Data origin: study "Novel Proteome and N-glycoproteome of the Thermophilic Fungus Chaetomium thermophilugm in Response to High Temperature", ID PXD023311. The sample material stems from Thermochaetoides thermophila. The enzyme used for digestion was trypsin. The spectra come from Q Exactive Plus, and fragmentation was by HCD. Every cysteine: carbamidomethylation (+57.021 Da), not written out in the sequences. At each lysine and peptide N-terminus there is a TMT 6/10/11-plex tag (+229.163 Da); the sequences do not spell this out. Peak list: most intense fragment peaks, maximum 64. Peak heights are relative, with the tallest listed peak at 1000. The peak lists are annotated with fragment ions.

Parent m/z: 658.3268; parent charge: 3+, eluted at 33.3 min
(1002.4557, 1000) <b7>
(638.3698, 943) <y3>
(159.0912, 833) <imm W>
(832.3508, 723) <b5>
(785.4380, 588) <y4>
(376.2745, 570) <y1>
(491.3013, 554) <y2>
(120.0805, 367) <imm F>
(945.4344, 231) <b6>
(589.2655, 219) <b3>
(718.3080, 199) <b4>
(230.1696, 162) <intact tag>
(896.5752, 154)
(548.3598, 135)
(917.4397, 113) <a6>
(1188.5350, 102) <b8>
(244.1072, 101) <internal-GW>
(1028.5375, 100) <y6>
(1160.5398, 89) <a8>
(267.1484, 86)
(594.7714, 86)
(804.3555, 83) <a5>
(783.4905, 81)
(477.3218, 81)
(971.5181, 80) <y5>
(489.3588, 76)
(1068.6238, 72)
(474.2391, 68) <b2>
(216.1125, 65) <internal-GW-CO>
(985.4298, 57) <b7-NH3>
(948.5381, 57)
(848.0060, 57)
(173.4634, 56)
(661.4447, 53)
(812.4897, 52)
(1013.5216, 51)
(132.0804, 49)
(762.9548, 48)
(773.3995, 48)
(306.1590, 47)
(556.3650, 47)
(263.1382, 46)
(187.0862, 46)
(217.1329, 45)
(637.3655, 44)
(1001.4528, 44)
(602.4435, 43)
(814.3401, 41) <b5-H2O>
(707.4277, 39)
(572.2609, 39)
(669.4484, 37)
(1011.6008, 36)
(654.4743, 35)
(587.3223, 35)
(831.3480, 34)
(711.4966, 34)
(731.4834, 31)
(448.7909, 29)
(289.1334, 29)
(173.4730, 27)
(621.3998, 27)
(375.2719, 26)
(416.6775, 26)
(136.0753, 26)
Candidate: EDDENLGWFFDK
Probability: 99%
Formula: C85[13C]8H131N17[15N]2O28 | Monoisotopic mass: 1971.9620 Da | Precursor error: -1.7 ppm | Explained intensity: 78% | Bonds covered: 10 of 11 | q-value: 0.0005 | Source protein: Nicotinate-nucleotide pyrophosphorylase [carboxylating] (CTHT_0014810, G0S1U1) | Species: Chaetomium thermophilum | Neutral mass: 1971.959 Da | Order taken from the database: E1-D2